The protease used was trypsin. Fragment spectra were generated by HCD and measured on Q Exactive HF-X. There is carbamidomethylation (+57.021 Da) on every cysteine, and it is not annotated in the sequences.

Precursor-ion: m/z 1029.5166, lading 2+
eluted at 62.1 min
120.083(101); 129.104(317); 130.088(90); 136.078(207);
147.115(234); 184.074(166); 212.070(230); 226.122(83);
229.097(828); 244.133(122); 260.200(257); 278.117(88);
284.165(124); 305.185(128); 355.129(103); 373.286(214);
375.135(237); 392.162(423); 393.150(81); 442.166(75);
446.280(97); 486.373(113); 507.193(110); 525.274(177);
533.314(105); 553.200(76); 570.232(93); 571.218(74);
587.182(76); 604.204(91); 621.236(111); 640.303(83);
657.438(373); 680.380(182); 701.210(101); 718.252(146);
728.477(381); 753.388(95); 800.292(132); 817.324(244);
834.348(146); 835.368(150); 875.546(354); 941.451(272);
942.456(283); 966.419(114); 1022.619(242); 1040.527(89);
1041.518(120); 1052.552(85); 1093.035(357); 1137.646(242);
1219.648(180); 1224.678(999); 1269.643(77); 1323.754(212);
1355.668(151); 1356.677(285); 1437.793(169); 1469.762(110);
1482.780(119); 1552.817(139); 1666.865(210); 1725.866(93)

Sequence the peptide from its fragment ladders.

The precursor at m/z 1029.5166 with charge 2+ has a neutral mass of 2057.019 Da.

y ladder (C-terminus first), start = water + proton (19.018):
y1 147.115: +128.097 = K
y2 260.200: +113.085 = L/I
y3 373.286: +113.086 = L/I
y4 486.373: +113.087 = L/I
y6 657.438: +171.065 = possibly G + N (order not shown)
y7 728.477: +71.039 = A
y8 875.546: +147.069 = F
y9 1022.619: +147.073 = F
y10 1137.646: +115.027 = D
y11 1224.678: +87.032 = S
y12 1323.754: +99.076 = V
y13 1437.793: +114.039 = N
y14 1552.817: +115.024 = D
y15 1666.865: +114.048 = N
From: last y ion; to: whole peptide (MH+); difference: 391.16 = a gap, left open

Reading from the N-terminal end, the b series starts at a proton (1.007):
b2 229.097: +228.090 = possibly M + P, or N + N (order not shown)
b3 392.162: +163.065 = Y
b5 621.236: +229.074 = possibly D + N (order not shown)
b7 834.348: +213.112 = possibly G + R, or N + V (order not shown)

Result: [228.090 Da]YNDNVSDFFA[171.065 Da]LLLK, incomplete where a mass is shown. Read L as L or I.

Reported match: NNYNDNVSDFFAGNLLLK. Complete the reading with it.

228.090 = NN (calculated 228.086)
171.065 = GN (calculated 171.064)
Peptide mass: 2056.985 Da (calculated).

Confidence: 0.99
Fragment assignments:
- 120.083: Imm-F
- 129.104: y1-H2O+
- 130.088: y1-NH3+
- 136.078: Imm-Y
- 147.115: y1+
- 212.070: b2-NH3+
- 229.097: b2+
- 260.200: y2+
- 278.117: int(NY)
- 373.286: y3+
- 375.135: b3-NH3+
- 392.162: b3+
- 486.373: y4+
- 507.193: int(NYND)
- 604.204: b5-NH3+
- 621.236: b5+
- 657.438: y6+
- 718.252: b6-NH3+
- 728.477: y7+
- 817.324: b7-NH3+
- 834.348: b7+
- 875.546: y8+
- 1022.619: y9+
- 1137.646: y10+
- 1224.678: y11+
- 1323.754: y12+
- 1437.793: y13+
- 1552.817: y14+
- 1666.865: y15+